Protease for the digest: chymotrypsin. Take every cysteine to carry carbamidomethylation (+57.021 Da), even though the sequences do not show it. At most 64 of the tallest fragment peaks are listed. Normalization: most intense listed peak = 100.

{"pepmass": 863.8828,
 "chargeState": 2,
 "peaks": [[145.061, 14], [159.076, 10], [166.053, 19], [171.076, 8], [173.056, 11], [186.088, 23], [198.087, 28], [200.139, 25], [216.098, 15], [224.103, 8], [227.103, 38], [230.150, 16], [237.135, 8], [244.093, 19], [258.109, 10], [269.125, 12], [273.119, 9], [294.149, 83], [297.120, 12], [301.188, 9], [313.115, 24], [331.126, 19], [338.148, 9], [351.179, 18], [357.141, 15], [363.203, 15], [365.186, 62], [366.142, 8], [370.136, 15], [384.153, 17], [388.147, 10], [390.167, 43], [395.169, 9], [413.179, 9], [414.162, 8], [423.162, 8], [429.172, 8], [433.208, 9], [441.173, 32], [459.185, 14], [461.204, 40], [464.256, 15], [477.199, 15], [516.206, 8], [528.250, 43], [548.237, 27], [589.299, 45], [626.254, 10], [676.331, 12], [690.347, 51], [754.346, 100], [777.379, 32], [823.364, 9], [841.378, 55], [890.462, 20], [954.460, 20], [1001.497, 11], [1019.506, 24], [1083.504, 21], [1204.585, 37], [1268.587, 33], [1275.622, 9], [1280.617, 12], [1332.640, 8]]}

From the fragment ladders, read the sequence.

For precursor m/z 863.8828 and charge 2+: neutral mass 1725.751 Da.

y series read C-terminus first; origin at water plus a proton (19.018):
y1 166.053: +147.035 = M(+15.99)
y2 294.149: +128.096 = K
y3 365.186: +71.037 = A
y4 528.250: +163.064 = Y
y6 754.346: +226.096 = tentatively E + P, order unknown
y7 841.378: +87.032 = S
y8 954.460: +113.082 = L/I
y9 1083.504: +129.044 = E
y11 1268.587: +185.083 = tentatively A + N, or G + Q, order unknown
Remainder from the last y ion to MH+: 458.17 = unidentified residues

b series, read from the N-terminus, beginning at a proton (1.007):
b2 145.061: +144.054 = tentatively G + S, order unknown
b3 216.098: +71.037 = A
b4 331.126: +115.028 = D
b5 388.147: +57.021 = G
b6 459.185: +71.038 = A
b7 516.206: +57.021 = G

Given the precursor mass, the b ion at 516.206 and the y ion at 1083.504 break bonds that are 128.06 apart: Q

What the steps support is [gap 144.054]ADGAGQELS[gap 226.096]YAKM[Oxidation]; they leave the rest open. Mass does not tell L from I, so L stands for either.

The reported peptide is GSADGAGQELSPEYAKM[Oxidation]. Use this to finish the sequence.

GS weighs 144.053, for the gap of 144.054.
PE weighs 226.095, for the gap of 226.096.
The whole peptide comes to 1725.752 Da, against 1725.751 measured.

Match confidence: 0.99
Assigned peaks: 166.053 is y1 +M[Oxidation], 294.149 is y2 +K, 365.186 is y3 +A, 528.250 is y4 +Y, 754.346 is y6 +PE, 841.378 is y7 +S, 954.460 is y8 +L, 1083.504 is y9 +E, 1268.587 is y11 +GQ, 145.061 is b2 +GS, 216.098 is b3 +A, 331.126 is b4 +D, 388.147 is b5 +G, 459.185 is b6 +A, 516.206 is b7 +G, 230.150 is y2-CH4SO, 301.188 is y3-CH4SO, 690.347 is y6-CH4SO, 777.379 is y7-CH4SO, 823.364 is y7-H2O, 890.462 is y8-CH4SO, 1019.506 is y9-CH4SO, 1204.585 is y11-CH4SO, 1275.622 is y12-CH4SO, 1332.640 is y13-CH4SO, 198.087 is b3-H2O, 313.115 is b4-H2O, 370.136 is b5-H2O, 441.173 is b6-H2O, 626.254 is b8-H2O, 159.076 is internal SA, 173.056 is internal DG, 186.088 is internal GQ, 200.139 is internal AK, 227.103 is internal PE, 244.093 is internal ADG, 258.109 is internal QE, 363.203 is internal YAK, 390.167 is internal PEY, 461.204 is internal PEYA, 477.199 is internal SPEY, 589.299 is internal PEYAK